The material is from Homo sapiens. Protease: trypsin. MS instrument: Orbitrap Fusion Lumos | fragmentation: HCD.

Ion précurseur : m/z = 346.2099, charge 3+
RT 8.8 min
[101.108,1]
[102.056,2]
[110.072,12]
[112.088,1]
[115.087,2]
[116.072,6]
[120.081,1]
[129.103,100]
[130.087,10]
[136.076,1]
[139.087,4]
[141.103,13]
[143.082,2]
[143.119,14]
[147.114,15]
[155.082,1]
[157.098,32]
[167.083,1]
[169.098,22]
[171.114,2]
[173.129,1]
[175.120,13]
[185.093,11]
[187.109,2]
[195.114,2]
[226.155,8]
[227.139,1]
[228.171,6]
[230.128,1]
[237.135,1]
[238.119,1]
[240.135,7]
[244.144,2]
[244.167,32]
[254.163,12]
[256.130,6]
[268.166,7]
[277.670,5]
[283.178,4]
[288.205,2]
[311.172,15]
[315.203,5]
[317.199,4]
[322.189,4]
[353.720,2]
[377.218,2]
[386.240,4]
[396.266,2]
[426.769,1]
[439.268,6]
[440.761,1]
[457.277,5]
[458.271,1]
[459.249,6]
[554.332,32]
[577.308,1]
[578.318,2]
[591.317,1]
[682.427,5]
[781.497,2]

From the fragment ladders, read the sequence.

A precursor at m/z 346.2099 with charge 3+ means a neutral mass of 1035.608 Da.

y series, C-terminal residue first, counted from water plus a proton (19.018):
y1 147.114: +128.096 = K
y2 244.167: +97.053 = P
y3 315.203: +71.036 = A
y4 386.240: +71.037 = A
y5 457.277: +71.037 = A
y6 554.332: +97.055 = P
y7 682.427: +128.095 = K
y8 781.497: +99.070 = V
Difference between MH+ and the last y ion: 255.12 = an unresolved gap

b series, read from the N-terminus, starting from a proton (1.007):
b2 185.093: +184.086 = a gap consistent with P + S
b3 256.130: +71.037 = A

Sequence with mass gaps: <gap 184.086>AVKPAAAPK.

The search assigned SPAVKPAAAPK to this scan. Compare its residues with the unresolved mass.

The gap of 184.086 is SP, calculated 184.085.
Peptide mass: 1035.608 Da (calculated).

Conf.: 0.99
Fragment assignments: 101.108 [K immonium], 129.103 [y_1-H2O], 130.087 [y_1-NH3], 147.114 [y_1], 157.098 [a_2], 167.083 [b_2-H2O], 185.093 [b_2], 226.155 [y_2-H2O], 227.139 [y_2-NH3], 238.119 [b_3-H2O], 240.135 [int PAA], 244.167 [y_2], 256.130 [b_3], 268.166 [int PAV], 277.670 [y_6^2], 311.172 [int PAAA], 315.203 [y_3], 317.199 [y_10^3], 386.240 [y_4], 426.769 [y_9^2], 457.277 [y_5], 554.332 [y_6], 682.427 [y_7], 781.497 [y_8]